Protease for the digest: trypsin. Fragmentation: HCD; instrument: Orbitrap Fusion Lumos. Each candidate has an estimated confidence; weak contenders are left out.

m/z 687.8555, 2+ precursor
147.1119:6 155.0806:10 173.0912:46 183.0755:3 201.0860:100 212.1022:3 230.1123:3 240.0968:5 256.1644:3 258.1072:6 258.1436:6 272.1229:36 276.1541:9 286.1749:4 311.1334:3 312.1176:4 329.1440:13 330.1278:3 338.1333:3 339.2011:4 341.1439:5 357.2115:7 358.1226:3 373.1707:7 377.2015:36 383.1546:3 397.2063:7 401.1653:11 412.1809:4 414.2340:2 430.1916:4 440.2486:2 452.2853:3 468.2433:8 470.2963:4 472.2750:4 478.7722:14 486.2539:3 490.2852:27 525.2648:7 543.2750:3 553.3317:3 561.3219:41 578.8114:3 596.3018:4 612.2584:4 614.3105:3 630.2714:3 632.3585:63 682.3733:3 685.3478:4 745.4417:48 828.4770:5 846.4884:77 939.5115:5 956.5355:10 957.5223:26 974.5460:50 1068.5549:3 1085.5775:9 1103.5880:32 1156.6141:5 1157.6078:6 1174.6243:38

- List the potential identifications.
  {"AEAEQTLAALTEK": 0.99}

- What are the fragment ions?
  - 147.11: y1
- 173.09: a2
- 183.08: b2-H2O
- 201.09: b2
- 212.10: int. QT-H2O
- 230.11: int. QT
- 240.10: int. EQ-H2O
- 256.16: int. LAA
- 258.11: int. EQ
- 258.14: y2-H2O
- 272.12: b3
- 276.15: y2
- 286.17: int. TLA
- 311.13: int. AEQ-H2O
- 312.12: int. EAE-H2O
- 329.14: int. AEQ
- 330.13: int. EAE
- 357.21: int. TLAA
- 373.17: a4
- 377.20: y3
- 383.15: b4-H2O
- 401.17: b4
- 414.23: int. QTLA
- 430.19: int. AEQT
- 472.28: y4-H2O
- 478.77: y9-H2O 2+
- 490.29: y4
- 561.32: y5
- 578.81: y11-H2O 2+
- 612.26: b6-H2O
- 630.27: b6
- 632.36: y6
- 745.44: y7
- 828.48: y8-H2O
- 846.49: y8
- 956.54: y9-H2O
- 957.52: y9-NH3
- 974.55: y9
- 1085.58: y10-H2O
- 1103.59: y10
- 1156.61: y11-H2O
- 1157.61: y11-NH3
- 1174.62: y11

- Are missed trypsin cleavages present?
  None.